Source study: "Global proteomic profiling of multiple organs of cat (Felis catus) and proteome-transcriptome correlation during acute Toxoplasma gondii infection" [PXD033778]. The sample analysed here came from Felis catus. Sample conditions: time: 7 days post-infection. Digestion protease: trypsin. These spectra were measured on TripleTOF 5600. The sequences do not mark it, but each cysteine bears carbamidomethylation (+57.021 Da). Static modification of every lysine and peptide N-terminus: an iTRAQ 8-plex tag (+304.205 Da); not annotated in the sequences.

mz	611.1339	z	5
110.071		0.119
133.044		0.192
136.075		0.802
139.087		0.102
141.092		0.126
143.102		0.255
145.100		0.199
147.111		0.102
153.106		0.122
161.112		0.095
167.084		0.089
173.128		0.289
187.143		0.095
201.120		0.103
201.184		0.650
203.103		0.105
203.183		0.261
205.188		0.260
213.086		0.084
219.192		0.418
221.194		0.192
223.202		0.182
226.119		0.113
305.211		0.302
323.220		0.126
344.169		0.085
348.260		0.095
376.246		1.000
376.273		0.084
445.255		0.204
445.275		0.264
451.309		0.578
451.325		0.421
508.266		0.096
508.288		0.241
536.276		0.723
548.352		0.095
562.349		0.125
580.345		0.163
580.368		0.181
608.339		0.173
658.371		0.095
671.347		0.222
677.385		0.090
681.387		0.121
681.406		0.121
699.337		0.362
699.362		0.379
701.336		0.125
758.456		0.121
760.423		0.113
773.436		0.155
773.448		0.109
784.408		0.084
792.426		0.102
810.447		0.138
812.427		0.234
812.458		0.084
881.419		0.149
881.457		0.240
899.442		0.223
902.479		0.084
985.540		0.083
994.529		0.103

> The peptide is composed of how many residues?
A total of 18 residues.

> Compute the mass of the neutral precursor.
(m/z − 1.00728) × 5 = 3050.633 Da.

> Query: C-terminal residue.
K = lysine.

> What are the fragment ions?
451.325 [y(1) +K]; 580.368 [y(2) +E]; 681.406 [y(3) +T]; 810.447 [y(4) +E]; 376.246 [b(1) +A]; 536.276 [b(2) +C]; 699.337 [b(3) +Y]; 812.427 [b(4) +L]; 899.442 [b(5) +S]; 562.349 [y(2)-H2O]; 792.426 [y(4)-H2O]; 881.457 [b(5)-H2O]; 994.529 [b(6)-H2O]; 348.260 [a(1)]; 508.288 [a(2)]; 671.347 [a(3)]; 902.479 [internal-PQKDE]; 133.044 [Imm-C(cam)]; 136.075 [Imm-Y]; 305.211 [tag ion]

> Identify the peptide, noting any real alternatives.
ACYLSINPQKDETLETEK
Reliability: very strong
Alternatives: none in contention

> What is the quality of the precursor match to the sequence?
The m/z should be 611.1345 in theory, so the error is -1.0 ppm.

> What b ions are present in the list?
b1, b2, b3, b4 and b5.